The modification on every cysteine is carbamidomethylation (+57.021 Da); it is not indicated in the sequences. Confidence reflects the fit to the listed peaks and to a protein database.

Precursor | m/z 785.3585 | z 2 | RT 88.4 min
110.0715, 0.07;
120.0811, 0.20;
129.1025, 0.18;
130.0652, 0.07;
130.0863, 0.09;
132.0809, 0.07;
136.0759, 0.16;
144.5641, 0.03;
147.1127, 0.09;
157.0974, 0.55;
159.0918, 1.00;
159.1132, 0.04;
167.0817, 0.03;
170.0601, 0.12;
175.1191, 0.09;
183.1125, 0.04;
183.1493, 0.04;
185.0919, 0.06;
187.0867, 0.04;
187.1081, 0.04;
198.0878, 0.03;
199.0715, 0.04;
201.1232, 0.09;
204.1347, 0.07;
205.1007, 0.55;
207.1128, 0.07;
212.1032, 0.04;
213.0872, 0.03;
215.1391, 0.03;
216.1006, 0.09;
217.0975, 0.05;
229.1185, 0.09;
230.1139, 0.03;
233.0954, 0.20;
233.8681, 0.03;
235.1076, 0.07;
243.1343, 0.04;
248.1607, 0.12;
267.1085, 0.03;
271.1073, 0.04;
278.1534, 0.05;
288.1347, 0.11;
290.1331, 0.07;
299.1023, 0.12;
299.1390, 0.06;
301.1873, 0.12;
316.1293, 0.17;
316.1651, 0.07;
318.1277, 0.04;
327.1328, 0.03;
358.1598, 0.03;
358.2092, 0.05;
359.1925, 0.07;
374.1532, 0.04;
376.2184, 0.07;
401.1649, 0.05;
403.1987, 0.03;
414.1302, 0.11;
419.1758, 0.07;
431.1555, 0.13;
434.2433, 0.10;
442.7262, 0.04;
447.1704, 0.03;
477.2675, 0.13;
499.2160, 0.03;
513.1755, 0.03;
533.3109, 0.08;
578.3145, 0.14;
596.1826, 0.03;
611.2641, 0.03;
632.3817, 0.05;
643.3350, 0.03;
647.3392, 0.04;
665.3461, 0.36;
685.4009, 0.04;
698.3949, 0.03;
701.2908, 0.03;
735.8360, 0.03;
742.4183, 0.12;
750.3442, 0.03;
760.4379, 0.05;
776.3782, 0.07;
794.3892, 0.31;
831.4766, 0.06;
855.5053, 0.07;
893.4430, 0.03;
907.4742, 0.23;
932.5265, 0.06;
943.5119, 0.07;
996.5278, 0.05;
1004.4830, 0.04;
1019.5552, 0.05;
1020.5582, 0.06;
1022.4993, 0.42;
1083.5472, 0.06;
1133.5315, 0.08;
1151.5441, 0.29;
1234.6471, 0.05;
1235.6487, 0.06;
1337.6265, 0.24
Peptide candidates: {"TMWEDLESTTQTK": "99%"}
Modifications: none
Precursor error: -0.2 ppm
Intensity explained: 58%
Bond coverage: 11 of 12
Protein match: Spectrin beta chain (LOC127373463, A0A8C4HQD9)
Neutral mass: 1568.702 Da
Fragment assignments: 159.0918 -> imm W | 205.1007 -> a2 | 1022.4993 -> y9 | 665.3461 -> y6 | 794.3892 -> y7 | 1151.5441 -> y10 | 1337.6265 -> y11 | 907.4742 -> y8 | 233.0954 -> b2 | 129.1025 -> y1-18 | 316.1293 -> int. WE | 578.3145 -> y5 | 477.2675 -> y4 | 431.1555 -> int. WED | 248.1607 -> y2 | 288.1347 -> int. WE-28 | 147.1127 -> y1 | 229.1185 -> int. DL | 201.1232 -> int. DL-28 | 130.0863 -> y1-17 | 1133.5315 -> y10-18 | 376.2184 -> y3 | 776.3782 -> y7-18 | 419.1758 -> b3 | 359.1925 -> y3-17 | 290.1331 -> int. STT | 358.2092 -> y3-18 | 401.1649 -> b3-18 | 318.1277 -> int. MW | 243.1343 -> int. LE | 647.3392 -> y6-18 | 212.1032 -> int. TQ-18 | 1004.4830 -> y9-18 | 358.1598 -> int. EDL | 230.1139 -> int. TQ | 215.1391 -> int. LE-28 | 447.1704 -> int. MWE
Further peaks fit a co-eluting peptide: FSVSQSTAQVVGVMK [z=2] - 235.1076 -> b2 | 278.1534 -> y2 | 434.2433 -> y4 | 533.3109 -> y5 | 632.3817 -> y6 | 760.4379 -> y7 | 831.4766 -> y8 | 932.5265 -> y9 | 1019.5552 -> y10 | 1234.6471 -> y12

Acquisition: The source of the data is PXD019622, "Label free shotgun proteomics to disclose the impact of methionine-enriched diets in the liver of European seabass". The biological material was derived from Dicentrarchus labrax. Conditions of this sample: material: liver; time: 85 days of feeding. Proteins were proteolysed with trypsin. Instrument: Q Exactive.